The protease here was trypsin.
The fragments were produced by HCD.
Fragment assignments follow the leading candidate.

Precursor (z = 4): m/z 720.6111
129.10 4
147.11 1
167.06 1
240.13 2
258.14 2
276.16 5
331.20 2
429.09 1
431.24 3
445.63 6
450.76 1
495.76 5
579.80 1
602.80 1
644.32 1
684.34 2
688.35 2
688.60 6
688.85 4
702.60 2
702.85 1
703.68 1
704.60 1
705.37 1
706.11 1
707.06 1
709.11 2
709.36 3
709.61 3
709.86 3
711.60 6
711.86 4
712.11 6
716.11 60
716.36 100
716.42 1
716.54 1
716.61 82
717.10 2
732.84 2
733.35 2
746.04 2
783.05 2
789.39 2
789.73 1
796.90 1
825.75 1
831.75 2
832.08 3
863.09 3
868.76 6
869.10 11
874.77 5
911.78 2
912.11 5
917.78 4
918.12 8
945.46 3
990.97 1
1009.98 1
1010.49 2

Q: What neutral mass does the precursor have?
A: Evaluating 4 × (m/z − 1.00728) gives 2878.415 Da.

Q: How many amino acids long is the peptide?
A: Length: 23 residues.

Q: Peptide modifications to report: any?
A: No, none to report.

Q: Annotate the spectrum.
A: y_1 147.11; y_2 276.16; y_5++ 331.20; y_7++ 431.24; y_8++ 495.76; y_10++ 602.80; y_12++ 732.84; y_13++ 796.90; y_18+++ 746.04; y_20+++ 831.75; y_21+++ 874.77; y_22++++ 688.35; b_2 258.14; b_5 644.32; b_7++ 450.76; b_9++ 579.80; b_15++ 945.46; b_16++ 1009.98; b_19+++ 783.05; b_20+++ 825.75; b_21+++ 868.76; b_22+++ 911.78; y_1-H2O 129.10; b_2-H2O 240.13; parent-H2O++++ 716.11; parent-NH3++++ 716.36; parent-NH3++++ isotope 716.61; y_12++ isotope 733.35; y_20+++ isotope 832.08; b_21+++ isotope 869.10; b_22+++ isotope 912.11; b_16++ isotope 1010.49

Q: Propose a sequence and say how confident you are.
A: EKEKEKKEEEKMEVDEAEKKEEK 99%